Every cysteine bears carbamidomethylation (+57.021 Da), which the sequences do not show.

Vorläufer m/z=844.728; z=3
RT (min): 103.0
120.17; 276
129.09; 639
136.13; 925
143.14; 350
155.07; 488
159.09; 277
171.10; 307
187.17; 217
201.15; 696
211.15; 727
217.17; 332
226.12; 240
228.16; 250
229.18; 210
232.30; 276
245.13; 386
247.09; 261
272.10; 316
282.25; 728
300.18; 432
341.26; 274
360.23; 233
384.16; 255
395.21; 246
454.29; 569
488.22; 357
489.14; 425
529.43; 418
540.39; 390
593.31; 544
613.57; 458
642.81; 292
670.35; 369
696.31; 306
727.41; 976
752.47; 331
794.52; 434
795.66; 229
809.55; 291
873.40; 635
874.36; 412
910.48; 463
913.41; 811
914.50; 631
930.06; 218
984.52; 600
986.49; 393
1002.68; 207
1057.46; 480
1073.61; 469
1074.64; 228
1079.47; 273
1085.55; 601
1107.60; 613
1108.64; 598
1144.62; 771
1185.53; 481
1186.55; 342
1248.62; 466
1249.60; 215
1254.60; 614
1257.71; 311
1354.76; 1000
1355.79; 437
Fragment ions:
232.30: y2
395.21: y3
670.35: y6
727.41: y7
913.41: y8
984.52: y9
1085.55: y10
1248.62: y11
873.40: b7
986.49: b8
1057.46: b9
529.43: b9^2
1185.53: b10
593.31: b10^2
642.81: b11^2
120.17: immonium F
136.13: immonium Y
159.09: immonium W
874.36: b7 isotope
1186.55: b10 isotope
1249.60: y11 isotope
Candidates, best first:
  NWRDDADLAQVYTAWGGFAYGR [confident, 99%]
Modified residues: none
Monoisotopic mass: 2531.1618 Da
Intensity explained: 36%
Bond coverage: 12 of 21
Organism: Mycolicibacterium smegmatis
Precursor neutral mass: 2531.162 Da
Residues whose order the peaks leave open: N1-D7, G17-A19, G21-R22

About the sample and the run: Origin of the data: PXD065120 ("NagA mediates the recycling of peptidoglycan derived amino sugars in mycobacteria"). Sampled organism(s): Mycolicibacterium smegmatis. Digestion was done with trypsin. The experiment used Orbitrap Fusion as its mass spectrometer. Fragments were measured at unit resolution, so match them within 0.5 m/z.